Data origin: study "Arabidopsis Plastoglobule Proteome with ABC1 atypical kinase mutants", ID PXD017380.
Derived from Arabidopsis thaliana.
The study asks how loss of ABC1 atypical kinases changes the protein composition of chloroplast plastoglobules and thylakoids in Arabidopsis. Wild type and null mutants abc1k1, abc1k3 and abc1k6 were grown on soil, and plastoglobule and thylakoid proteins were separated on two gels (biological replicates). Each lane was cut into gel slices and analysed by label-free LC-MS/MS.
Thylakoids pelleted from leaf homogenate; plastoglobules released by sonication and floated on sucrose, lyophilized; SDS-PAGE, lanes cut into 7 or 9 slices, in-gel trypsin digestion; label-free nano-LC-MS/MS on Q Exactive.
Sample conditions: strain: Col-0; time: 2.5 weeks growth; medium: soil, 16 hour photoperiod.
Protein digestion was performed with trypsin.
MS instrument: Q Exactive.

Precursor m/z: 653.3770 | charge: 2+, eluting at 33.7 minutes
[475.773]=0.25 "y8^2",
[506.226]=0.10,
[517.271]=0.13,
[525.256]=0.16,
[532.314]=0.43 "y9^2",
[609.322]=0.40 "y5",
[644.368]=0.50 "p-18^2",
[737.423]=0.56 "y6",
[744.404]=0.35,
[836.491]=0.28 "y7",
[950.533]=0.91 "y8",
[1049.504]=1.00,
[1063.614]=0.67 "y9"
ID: EIINVKSFIDK
Confidence: confident, 99%
Formula: C60H100N14O18
Calculated mass: 1304.7340 Da
Error: +4.2 ppm
Bonds covered: 5 of 10
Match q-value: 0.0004
Residues the ladder does not order: E1-I2, S7-K11